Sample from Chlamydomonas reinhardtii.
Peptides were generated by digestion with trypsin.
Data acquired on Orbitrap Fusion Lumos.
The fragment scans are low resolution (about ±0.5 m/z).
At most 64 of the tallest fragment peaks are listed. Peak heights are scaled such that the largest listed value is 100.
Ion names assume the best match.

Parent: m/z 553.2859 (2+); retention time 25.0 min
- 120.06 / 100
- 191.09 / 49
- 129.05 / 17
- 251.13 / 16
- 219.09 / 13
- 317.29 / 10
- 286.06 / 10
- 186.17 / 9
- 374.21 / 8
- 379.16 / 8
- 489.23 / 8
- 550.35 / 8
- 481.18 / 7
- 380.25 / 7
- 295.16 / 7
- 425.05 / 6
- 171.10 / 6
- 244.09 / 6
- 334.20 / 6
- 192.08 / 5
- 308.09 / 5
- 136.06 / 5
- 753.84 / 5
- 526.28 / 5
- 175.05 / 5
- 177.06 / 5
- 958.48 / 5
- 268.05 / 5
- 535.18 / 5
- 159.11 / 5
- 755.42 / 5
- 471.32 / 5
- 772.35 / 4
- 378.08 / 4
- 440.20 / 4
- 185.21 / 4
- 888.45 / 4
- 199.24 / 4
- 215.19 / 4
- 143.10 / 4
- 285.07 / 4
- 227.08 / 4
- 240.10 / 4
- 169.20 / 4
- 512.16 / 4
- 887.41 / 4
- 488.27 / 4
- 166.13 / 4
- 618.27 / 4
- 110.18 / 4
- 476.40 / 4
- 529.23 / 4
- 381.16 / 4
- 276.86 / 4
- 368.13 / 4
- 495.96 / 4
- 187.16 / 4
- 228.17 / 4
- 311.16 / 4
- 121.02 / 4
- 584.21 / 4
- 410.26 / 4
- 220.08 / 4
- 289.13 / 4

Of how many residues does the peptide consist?
11 amino acid residues.

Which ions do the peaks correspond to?
317.29: y3 +KGL, 374.21: y4 +G, 488.27: y5 +N, 887.41: y9, 958.48: y10 +A, 219.09: b2 +FA, 334.20: b3 +D, 618.27: b6 +GLN, 171.10: y2-18, 755.42: y8-17, 191.09: a2

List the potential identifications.
FADGLNNGKGL
Chance of being right: 99%
Other candidates: none in contention

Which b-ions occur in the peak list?
b2, b3 and b6.

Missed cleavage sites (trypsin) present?
1 skipped, after K9.

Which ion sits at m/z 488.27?
The ion y5 accounts for m/z 488.27: the last 5 residues (NGKGL), charge 1+.